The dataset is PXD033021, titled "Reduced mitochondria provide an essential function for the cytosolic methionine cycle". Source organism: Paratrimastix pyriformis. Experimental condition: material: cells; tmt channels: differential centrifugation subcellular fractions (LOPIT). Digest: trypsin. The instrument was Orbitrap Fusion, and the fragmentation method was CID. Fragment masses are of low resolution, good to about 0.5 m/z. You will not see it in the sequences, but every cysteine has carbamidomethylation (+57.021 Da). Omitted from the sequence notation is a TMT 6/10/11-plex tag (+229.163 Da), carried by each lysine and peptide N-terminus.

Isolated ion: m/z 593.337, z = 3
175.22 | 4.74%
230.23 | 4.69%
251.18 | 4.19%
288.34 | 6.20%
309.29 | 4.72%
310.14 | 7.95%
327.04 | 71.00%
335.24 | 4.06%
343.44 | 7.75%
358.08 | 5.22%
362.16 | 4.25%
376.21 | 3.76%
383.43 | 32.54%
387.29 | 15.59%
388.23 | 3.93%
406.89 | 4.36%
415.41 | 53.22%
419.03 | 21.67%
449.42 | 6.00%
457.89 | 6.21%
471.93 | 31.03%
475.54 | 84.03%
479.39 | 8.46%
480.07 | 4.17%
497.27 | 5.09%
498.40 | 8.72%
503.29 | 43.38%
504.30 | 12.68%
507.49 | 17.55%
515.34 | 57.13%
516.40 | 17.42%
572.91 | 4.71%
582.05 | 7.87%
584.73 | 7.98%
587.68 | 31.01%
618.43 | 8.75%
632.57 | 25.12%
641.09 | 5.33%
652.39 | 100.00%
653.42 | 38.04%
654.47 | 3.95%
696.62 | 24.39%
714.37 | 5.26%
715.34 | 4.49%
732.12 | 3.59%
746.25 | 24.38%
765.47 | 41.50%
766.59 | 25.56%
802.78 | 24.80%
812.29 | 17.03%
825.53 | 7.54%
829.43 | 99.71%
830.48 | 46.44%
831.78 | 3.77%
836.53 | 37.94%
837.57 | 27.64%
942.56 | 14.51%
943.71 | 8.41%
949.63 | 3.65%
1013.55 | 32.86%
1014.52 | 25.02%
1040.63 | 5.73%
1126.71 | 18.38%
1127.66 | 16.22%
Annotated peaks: 652.39 [y5] | 829.43 [b5] | 475.54 [y8 2+] | 515.34 [y4] | 415.41 [b5 2+] | 830.48 [b5 isotope] | 503.29 [b2] | 765.47 [y6] | 653.42 [y5 isotope] | 836.53 [y7] | 1013.55 [b7] | 383.43 [y6 2+] | 471.93 [b6 2+] | 587.68 [p-H2O 3+] | 766.59 [y6 isotope] | 632.57 [b9 2+] | 1014.52 [b7 isotope] | 802.78 [b12 2+] | 696.62 [b10 2+] | 746.25 [b11 2+] | 419.03 [y7 2+] | 1126.71 [b8] | 507.49 [b7 2+] | 516.40 [y4 isotope] | 812.29 [b5-NH3] | 1127.66 [b8 isotope] | 387.29 [y3] | 942.56 [b6] | 504.30 [b2 isotope] | 498.40 [b7-H2O 2+ or y4-NH3] | 479.39 [y12 3+] | 943.71 [b6 isotope] | 288.34 [y2] | 714.37 [b4] | 497.27 [y4-H2O] | 175.22 [y1] | 388.23 [y3 isotope] | 949.63 [y8]
Suggested sequence: ICPNDLAIHQVLR, very high, 99%
Mods: only the fixed ones; Elemental formula: C75[13C]4H133N22[15N]O21S; Theoretical neutral mass: 1776.9872 Da; Intensity explained: 83%; Bond coverage: 11 of 12; From protein: 26S proteasome non-ATPase regulatory subunit 7 B (PAPYR_5107, A0ABQ8UIJ9); Location: 126-138; Measured neutral mass: 1776.989 Da; Stretches of unproven order: P3-N4